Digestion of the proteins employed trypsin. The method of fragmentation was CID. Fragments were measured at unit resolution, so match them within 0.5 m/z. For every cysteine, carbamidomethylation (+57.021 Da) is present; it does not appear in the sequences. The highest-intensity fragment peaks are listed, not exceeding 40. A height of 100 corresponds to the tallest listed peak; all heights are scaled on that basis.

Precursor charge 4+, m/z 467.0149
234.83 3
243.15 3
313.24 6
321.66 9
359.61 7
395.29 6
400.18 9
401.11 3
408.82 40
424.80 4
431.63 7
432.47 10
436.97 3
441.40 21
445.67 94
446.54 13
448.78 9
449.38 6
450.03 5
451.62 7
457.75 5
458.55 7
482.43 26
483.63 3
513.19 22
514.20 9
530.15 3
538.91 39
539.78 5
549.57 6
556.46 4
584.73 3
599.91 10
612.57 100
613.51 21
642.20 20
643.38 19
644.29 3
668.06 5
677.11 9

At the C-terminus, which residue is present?
R, that is, arginine.

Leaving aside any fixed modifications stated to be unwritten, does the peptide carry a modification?
No.

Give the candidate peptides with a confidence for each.
RENLEFIDVHVKLPR, secure, 99%

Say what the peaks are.
m/z 321.66: b5++
m/z 400.18: b3+
m/z 401.11: b3+ iso1
m/z 408.82: y10+++
m/z 424.80: y7++
m/z 482.43: y8++
m/z 513.19: y4+ or b4+
m/z 538.91: y9++
m/z 612.57: y10++ or y5+
m/z 642.20: b5+
m/z 677.11: y11++ or b11++

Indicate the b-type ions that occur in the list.
b3 and b5.

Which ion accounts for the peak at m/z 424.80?
That's y7++ at m/z 424.80, in other words the last 7 residues (VHVKLPR), charge 2+.

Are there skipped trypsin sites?
2 missed: after R1 and K12.